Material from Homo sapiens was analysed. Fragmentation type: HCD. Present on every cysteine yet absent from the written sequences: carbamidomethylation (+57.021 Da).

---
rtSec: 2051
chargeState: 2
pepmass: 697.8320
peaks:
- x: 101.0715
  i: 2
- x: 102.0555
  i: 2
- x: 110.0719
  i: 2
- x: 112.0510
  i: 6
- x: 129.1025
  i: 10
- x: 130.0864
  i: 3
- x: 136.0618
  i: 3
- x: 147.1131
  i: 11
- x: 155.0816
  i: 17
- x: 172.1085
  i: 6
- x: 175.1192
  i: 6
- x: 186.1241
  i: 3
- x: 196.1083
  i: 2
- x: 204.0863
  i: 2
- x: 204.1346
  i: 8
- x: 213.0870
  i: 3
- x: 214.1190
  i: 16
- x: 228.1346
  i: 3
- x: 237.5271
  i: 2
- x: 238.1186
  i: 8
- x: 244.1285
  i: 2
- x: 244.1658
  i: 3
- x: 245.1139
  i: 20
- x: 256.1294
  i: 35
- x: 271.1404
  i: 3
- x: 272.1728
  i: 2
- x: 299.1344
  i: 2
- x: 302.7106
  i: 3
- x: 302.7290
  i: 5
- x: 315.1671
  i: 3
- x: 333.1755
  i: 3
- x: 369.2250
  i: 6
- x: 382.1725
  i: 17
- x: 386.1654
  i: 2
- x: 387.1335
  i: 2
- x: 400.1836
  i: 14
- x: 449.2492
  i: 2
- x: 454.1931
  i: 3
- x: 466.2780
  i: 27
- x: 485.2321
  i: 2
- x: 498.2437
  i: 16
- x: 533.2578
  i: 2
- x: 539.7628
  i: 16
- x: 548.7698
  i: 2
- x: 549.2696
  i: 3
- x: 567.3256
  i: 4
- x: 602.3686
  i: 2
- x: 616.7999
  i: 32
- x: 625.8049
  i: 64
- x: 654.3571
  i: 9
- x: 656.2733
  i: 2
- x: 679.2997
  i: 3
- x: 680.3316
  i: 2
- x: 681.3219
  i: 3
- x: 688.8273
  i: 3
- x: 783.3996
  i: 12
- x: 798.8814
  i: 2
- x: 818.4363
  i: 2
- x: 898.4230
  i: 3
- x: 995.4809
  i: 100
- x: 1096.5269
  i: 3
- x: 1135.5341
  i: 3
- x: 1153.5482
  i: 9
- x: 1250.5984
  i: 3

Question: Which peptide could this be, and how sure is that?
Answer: {"GSPGTPDESTPPPR": 0.99}

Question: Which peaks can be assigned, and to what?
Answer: imm. E 102.0555; internal PG 155.0816; y1 175.1192; internal PD 213.0870; a3 214.1190; internal PGT-H2O 238.1186; internal PGT 256.1294; a4 271.1404; y2 272.1728; b4 299.1344; y3 369.2250; b5-H2O 382.1725; b5 400.1836; y4-NH3 449.2492; y4 466.2780; y9²⁺ 498.2437; y10-H2O²⁺ 539.7628; y10²⁺ 548.7698; y10²⁺ M+1 549.2696; y5 567.3256; y12-H2O²⁺ 616.7999; y12²⁺ 625.8049; y6 654.3571; precursor-H2O²⁺ 688.8273; y7 783.3996; y8 898.4230; y9 995.4809; y10 1096.5269; y11-H2O 1135.5341; y11 1153.5482; y12 1250.5984

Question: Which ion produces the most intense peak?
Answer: The annotation at m/z 995.4809 is y9, which stands for the last 9 residues (PDESTPPPR), charge 1+.

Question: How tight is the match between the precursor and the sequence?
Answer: The error is +1.5 ppm relative to the theoretical m/z of 697.8310.